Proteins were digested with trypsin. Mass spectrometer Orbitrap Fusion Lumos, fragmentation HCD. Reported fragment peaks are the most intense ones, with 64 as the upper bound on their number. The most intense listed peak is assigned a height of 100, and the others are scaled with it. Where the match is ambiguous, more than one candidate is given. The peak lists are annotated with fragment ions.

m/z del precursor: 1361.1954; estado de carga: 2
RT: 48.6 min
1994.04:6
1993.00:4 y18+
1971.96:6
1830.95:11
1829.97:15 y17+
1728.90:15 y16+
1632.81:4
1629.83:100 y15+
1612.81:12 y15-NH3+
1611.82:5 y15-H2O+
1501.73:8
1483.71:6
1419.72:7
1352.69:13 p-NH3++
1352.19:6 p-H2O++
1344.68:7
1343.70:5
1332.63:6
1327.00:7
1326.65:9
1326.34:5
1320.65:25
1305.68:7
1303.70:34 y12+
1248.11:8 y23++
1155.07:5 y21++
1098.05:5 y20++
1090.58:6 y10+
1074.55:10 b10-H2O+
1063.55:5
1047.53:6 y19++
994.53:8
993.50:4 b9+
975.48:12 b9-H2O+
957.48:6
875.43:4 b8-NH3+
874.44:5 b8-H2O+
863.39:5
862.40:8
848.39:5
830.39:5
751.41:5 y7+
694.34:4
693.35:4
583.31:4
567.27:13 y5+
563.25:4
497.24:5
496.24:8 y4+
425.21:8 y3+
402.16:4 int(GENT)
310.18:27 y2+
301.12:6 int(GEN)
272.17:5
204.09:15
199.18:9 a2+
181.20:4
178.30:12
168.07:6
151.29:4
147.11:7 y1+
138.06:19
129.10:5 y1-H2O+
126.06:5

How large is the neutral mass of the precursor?
Taking the proton mass 1.00728 off the m/z and then multiplying by 2 gives 2720.376 Da.

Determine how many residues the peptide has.
A total of 25 residues.

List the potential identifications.
LIGENTTYTVPNDGRPLEAIAADYK
Confidence: 99%

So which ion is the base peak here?
The peak at m/z 1629.83 is the ion y15+, which here means the last 15 residues (PNDGRPLEAIAADYK), charge 1+.

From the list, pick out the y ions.
y1, y2, y3, y4, y5, y7, y10, y12, y15, y16, y17, y18, y19, y20, y21 and y23.

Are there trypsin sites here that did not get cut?
Missed cleavages: none.

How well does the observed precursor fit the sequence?
That is an error of +3.9 ppm, since the calculated m/z is 1361.1901.